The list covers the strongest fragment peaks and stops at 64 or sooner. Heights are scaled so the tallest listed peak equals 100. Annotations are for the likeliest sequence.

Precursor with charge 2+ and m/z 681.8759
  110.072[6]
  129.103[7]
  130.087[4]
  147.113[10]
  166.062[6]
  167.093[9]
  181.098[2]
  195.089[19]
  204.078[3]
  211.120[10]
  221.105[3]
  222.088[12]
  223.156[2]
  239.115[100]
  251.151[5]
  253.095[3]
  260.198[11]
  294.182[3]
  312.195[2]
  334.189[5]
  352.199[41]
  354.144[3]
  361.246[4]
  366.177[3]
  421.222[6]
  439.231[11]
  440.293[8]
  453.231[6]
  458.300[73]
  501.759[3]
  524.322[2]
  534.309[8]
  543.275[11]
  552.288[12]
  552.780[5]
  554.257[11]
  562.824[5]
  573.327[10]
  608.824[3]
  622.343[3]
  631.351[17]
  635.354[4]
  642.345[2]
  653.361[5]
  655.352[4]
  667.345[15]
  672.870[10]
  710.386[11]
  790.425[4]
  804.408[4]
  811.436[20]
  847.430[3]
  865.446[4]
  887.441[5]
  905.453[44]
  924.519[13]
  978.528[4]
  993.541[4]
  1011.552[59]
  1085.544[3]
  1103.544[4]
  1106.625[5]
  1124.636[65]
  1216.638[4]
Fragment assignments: 110.072 [imm(H)]; 129.103 [y1-H2O]; 130.087 [y1-NH3]; 147.113 [y1]; 211.120 [a2]; 221.105 [b2-H2O]; 223.156 [int HL-CO]; 239.115 [b2]; 251.151 [int HL]; 253.095 [int HD]; 260.198 [y2]; 294.182 [int PTL-H2O]; 312.195 [int PTL]; 334.189 [b3-H2O]; 352.199 [b3]; 354.144 [int THD]; 361.246 [y3]; 421.222 [b4-H2O]; 439.231 [b4]; 440.293 [y4-H2O]; 453.231 [b8++]; 458.300 [y4]; 501.759 [b9++]; 534.309 [b5-H2O]; 543.275 [b10-H2O++]; 562.824 [y10++]; 573.327 [y5]; 608.824 [b11++]; 622.343 [y11-H2O++]; 631.351 [y11++]; 635.354 [b6-H2O]; 653.361 [b6]; 672.870 [prec-H2O++]; 710.386 [y6]; 790.425 [b7]; 811.436 [y7]; 887.441 [b8-H2O]; 905.453 [b8]; 924.519 [y8]; 993.541 [y9-H2O]; 1011.552 [y9]; 1085.544 [b10-H2O]; 1103.544 [b10]; 1106.625 [y10-H2O]; 1124.636 [y10]; 1216.638 [b11]
Candidate: THLSLTHDPTLK (prob. 99%)
Mods: none
Intensity explained: 84%
Cleavages seen: 11 of 11
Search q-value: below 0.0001
Protein: Formate--tetrahydrofolate ligase (fhs, A0A8S0VVP6)

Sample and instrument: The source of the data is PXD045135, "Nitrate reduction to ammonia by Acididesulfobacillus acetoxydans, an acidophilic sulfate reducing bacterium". The specimen is from Acididesulfobacillus acetoxydans. Peptides were produced with trypsin as the protease. MS2 spectra: HCD, acquired on Orbitrap Exploris 480.